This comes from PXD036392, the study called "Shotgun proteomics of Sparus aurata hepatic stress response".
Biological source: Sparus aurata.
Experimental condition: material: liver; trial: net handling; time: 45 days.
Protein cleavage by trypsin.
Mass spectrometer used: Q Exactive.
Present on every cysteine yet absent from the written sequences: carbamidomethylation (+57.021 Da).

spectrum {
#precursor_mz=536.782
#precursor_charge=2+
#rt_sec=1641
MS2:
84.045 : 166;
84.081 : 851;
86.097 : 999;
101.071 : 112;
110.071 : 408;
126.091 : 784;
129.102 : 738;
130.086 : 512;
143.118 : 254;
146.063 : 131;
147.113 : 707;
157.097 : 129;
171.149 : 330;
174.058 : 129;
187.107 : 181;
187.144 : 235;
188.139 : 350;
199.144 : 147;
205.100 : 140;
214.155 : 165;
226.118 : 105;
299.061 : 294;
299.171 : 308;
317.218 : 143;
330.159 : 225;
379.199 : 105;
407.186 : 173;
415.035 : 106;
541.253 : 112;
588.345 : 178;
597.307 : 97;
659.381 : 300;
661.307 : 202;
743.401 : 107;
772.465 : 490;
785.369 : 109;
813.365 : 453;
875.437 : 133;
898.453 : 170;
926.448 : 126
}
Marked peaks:
ion	m/z
imm. Q-NH3	84.045
imm. K-NH3	84.081
imm. L/I	86.097
imm. Q	101.071
y1-H2O+	129.102
y1-NH3+	130.086
a1+	146.063
y1+	147.113
b1+	174.058
int QGL	299.171
y3+	317.218
b2+	330.159
b7++	407.186
b4+	541.253
y7+	743.401
a7+	785.369
b7+	813.365
a8+	898.453
b8+	926.448
Possible identities:
- [Acetyl]-MRPNSQGLK: secure, 99%
Modified residues: acetylation on the N-terminus; Molecular formula: C44H77N15O14S; Calculated monoisotopic mass: 1071.5495 Da; Matched intensity: 55%; Bond coverage: 6 of 8; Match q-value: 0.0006; Source protein: Delta(14)-sterol reductase TM7SF2 (TM7SF2, A0A671TLM8); Neutral mass: 1071.549 Da; Order not shown by the fragments: P3-N4, S5-Q6